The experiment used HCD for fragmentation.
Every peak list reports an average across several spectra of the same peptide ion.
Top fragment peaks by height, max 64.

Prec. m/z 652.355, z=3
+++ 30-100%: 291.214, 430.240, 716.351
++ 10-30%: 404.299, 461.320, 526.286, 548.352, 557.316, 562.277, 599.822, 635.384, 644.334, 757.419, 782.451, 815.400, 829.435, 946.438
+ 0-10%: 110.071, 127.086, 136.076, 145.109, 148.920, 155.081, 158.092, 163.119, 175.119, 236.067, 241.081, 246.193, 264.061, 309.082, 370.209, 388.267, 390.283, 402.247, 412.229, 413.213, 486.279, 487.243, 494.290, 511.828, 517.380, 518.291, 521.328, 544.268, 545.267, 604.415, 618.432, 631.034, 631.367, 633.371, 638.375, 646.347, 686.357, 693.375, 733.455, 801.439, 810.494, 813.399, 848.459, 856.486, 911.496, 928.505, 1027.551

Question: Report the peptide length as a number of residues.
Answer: A total of 18 residues.

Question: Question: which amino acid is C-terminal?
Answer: That is arginine (R).

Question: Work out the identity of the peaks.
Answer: 175.119 [y1 +R], 430.240 [y4 +PSA], 545.267 [y5 +D], 644.334 [y6 +V], 757.419 [y7 +L], 856.486 [y8 +V], 1027.551 [y10 +GN], 562.277 [b4], 716.351 [b6 +PG], 829.435 [b7 +I], 928.505 [b8 +V], 158.092 [y1-NH3], 412.229 [y4-H2O], 413.213 [y4-NH3], 370.209 [y7-H2O++], 487.243 [b3-H2O], 544.268 [b4-H2O], 801.439 [a7], 646.347 [precursor-H2O+++], 127.086 [int. GP-CO], 155.081 [int. GP], 145.109 [intact tag]

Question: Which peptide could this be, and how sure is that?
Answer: [iTRAQ4plex]-LC[Carbamidomethyl]SGPGIVGNVLVDPSAR
P(correct): 0.99

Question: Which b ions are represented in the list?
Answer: b4, b6, b7 and b8.

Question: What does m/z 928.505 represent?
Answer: m/z 928.505 is b8: the first 8 residues (LCSGPGIV), charge 1+.